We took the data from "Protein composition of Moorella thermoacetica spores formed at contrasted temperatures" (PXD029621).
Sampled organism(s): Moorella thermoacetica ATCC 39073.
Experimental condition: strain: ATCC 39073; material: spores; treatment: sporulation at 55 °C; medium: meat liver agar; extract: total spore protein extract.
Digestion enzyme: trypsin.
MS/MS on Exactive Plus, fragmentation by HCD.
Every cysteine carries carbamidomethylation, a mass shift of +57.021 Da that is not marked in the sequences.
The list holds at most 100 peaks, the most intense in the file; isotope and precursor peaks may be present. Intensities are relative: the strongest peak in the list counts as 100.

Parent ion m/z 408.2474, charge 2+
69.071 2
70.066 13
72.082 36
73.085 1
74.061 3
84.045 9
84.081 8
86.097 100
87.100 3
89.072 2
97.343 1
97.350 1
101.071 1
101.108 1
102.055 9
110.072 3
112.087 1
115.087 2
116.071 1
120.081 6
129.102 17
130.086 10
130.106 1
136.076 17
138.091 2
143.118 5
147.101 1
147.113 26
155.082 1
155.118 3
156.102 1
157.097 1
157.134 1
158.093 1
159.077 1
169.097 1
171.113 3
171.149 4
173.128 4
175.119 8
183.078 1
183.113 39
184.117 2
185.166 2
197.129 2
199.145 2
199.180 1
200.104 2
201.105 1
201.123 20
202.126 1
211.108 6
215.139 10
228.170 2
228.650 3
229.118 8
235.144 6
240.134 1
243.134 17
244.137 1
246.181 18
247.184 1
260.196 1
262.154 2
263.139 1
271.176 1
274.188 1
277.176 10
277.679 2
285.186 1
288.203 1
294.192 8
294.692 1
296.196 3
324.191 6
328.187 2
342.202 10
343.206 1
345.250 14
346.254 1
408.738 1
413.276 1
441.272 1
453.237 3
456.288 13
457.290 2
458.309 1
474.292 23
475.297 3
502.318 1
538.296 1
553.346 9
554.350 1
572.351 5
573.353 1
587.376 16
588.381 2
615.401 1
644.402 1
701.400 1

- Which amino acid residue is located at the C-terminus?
  Residue: lysine (K).

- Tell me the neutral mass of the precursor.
  The m/z less the proton mass (1.00728), all multiplied by 2, is 814.480 Da.

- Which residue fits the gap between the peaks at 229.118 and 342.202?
  The distance between the peaks is 113.084, which fits the residue mass of leucine or isoleucine (L/I), 113.084.

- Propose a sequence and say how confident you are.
  EVIEVVK (confident)

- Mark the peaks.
  Imm-V at 72.08, Imm-V M+1 at 73.09, Imm-E-H2O at 84.05, Imm-K-NH3 at 84.08, Imm-L/I at 86.10, Imm-L/I M+1 at 87.10, Imm-K at 101.11, a1 at 102.06, y1-H2O at 129.10, y1-NH3 at 130.09, y1-H2O M+1 at 130.11, y1 at 147.11, internal VV-CO at 171.15, internal VV at 199.15, a2 at 201.12, a2 M+1 at 202.13, b2-H2O at 211.11, internal IE-CO at 215.14, y2-H2O at 228.17, b2 at 229.12, internal IE at 243.13, internal IE M+1 at 244.14, y2 at 246.18, y2 M+1 at 247.18, y5-H2O++ at 285.19, y5++ at 294.19, y5++ M+1 at 294.69, b3-H2O at 324.19, internal EVV at 328.19, b3 at 342.20, b3 M+1 at 343.21, y3 at 345.25, y3 M+1 at 346.25, internal VIEV at 441.27, b4-H2O at 453.24, y4 at 474.29, y4 M+1 at 475.30, y5 at 587.38, y5 M+1 at 588.38

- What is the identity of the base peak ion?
  It is Imm-L/I at m/z 86.097: the immonium ion of leucine or isoleucine.

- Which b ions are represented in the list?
  b2 and b3.

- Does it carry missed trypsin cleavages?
  Missed cleavages: none.